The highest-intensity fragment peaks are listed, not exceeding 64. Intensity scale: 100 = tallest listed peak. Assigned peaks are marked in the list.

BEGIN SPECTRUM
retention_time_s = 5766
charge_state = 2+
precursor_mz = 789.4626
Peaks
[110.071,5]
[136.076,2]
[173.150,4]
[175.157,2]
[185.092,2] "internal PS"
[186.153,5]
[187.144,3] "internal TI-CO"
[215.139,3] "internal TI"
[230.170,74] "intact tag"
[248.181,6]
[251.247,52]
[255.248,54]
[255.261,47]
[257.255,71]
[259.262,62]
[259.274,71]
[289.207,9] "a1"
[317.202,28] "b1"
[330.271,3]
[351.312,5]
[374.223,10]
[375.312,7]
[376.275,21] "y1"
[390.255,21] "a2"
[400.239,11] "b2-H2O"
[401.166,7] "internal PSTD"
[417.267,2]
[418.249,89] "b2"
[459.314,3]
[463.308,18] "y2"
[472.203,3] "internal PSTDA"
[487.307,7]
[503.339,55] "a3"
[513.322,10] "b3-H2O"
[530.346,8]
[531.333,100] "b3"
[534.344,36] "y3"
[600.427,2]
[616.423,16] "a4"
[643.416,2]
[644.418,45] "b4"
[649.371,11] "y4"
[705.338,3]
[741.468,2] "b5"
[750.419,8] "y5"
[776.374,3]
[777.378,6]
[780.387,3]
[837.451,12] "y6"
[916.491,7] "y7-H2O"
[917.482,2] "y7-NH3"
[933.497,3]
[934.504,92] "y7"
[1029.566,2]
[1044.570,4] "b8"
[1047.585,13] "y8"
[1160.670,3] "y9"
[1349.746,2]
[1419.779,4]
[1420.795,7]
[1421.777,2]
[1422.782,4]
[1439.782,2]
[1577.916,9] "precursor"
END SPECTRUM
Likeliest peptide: (+229.16)-STIIPSTDASK(+229.16)
How sure: very strong, 99%
Calculated monoisotopic mass: 1576.9078 Da
Explained intensity: 60%
Bond coverage: 10 of 10
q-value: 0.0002
Source protein: MRH domain-containing protein (MGAL_10B020092, A0A8B6GV17)
Protein positions: 513-523
Protein's organism: Mytilus galloprovincialis
Residues whose order the peaks leave open: none

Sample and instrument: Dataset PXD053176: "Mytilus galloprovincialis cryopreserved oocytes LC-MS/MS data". The analysed material came from Mytilus galloprovincialis. Proteins were subjected to digestion with trypsin. The instrument used was LTQ Orbitrap Elite.